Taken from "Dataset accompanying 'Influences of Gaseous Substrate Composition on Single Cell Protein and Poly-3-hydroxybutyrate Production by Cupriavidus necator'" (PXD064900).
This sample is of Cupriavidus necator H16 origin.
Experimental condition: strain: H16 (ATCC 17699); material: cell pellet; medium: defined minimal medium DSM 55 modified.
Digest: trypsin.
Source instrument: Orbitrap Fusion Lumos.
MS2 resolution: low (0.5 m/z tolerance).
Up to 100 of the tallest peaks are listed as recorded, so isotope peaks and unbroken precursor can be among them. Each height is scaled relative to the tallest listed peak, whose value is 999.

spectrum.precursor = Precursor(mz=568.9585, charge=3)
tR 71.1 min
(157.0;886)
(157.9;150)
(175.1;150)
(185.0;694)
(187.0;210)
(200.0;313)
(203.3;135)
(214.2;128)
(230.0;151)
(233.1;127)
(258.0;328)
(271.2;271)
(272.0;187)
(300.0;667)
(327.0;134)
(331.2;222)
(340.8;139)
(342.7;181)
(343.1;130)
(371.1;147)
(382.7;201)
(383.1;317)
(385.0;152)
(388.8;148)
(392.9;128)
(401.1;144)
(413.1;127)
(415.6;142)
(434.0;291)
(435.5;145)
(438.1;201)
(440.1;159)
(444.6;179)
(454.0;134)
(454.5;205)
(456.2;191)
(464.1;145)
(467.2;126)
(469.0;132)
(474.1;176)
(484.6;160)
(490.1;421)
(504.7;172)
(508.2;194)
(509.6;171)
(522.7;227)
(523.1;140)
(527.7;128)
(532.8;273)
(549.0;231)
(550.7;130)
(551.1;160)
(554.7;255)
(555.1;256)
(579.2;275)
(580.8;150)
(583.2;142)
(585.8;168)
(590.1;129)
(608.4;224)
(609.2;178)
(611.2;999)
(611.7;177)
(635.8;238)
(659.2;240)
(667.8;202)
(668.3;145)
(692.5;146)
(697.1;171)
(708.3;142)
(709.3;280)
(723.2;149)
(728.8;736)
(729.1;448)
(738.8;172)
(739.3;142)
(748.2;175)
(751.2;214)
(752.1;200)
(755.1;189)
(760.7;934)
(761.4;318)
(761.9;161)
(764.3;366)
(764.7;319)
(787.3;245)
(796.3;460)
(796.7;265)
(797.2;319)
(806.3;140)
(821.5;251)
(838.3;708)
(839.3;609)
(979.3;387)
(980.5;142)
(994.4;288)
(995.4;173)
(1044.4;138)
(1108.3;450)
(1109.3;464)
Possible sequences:
  LAGELLEASEGRGGAM[Oxidation]K: 99%
Calculated mass: 1703.8512 Da
Precursor error: +1.4 ppm
Source protein: Small ribosomal subunit protein uS7 (rpsG, Q0K610)
Taxon: Cupriavidus necator
Neutral mass: 1703.854 Da
Peaks accounted for: 157.0 = a2, 185.0 = b2, 371.1 = b4, 454.5 = y9 2+, 490.1 = y10 2+, 554.7 = y11 2+, 579.2 = b6-H2O, 611.2 = y12 2+, 667.8 = y13 2+, 708.3 = b7-H2O, 760.7 = y15 2+, 796.3 = y16 2+, 979.3 = y10, 980.5 = y10 isotope, 1108.3 = y11